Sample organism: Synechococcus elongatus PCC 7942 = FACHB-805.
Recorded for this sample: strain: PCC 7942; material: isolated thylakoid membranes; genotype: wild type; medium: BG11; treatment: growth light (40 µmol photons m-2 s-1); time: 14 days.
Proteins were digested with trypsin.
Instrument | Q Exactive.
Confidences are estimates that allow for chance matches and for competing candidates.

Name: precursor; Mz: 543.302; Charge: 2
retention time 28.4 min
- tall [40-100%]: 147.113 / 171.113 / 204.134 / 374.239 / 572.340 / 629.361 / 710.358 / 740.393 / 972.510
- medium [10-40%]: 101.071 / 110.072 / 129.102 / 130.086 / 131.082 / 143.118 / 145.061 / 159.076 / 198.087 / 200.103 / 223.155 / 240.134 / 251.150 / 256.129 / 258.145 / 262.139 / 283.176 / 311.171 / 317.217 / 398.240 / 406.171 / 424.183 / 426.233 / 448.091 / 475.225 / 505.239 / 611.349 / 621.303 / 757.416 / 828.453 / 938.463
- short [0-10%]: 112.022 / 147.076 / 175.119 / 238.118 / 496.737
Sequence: IGSAQGPTGLGK
Estimated probability: 0.99
Modified residues: none
Bond coverage: 10 of 11
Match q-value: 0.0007
Peptide ends: one end was not made by the enzyme
Fragment assignments: 101.071 = immonium Q, 129.102 = y1-H2O, 130.086 = y1-NH3, 131.082 = SA-CO internal, 143.118 = a2, 145.061 = GS internal, 147.113 = y1, 159.076 = SA internal, 171.113 = b2, 200.103 = AQ internal, 204.134 = y2, 238.118 = GPT-H2O internal, 240.134 = b3-H2O, 256.129 = GPT internal, 258.145 = b3, 311.171 = b4-H2O, 317.217 = y3, 374.239 = y4, 426.233 = PTGLG internal, 572.340 = y6, 611.349 = y7-H2O, 629.361 = y7, 740.393 = y8-NH3, 757.416 = y8, 828.453 = y9, 972.510 = y11